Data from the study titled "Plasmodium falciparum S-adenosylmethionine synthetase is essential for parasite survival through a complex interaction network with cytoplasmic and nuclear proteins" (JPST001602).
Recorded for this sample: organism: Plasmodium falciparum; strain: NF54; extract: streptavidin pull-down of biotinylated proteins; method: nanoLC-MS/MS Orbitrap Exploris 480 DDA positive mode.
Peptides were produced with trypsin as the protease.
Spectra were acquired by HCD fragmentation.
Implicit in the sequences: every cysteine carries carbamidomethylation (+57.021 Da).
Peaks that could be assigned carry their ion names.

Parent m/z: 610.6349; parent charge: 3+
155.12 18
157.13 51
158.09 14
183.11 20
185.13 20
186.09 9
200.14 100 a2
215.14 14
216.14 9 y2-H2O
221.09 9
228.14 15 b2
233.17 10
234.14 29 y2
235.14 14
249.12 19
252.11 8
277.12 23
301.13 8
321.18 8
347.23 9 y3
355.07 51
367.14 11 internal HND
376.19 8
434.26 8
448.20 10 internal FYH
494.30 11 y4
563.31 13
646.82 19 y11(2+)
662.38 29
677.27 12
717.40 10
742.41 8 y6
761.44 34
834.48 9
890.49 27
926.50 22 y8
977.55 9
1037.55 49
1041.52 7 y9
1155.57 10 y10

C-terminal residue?
The residue is lysine (K).

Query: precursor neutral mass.
Applying (m/z − 1.00728) × 3 yields 1828.883 Da.

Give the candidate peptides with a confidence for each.
NIFYHNDPSTFFLSK, confident, 99%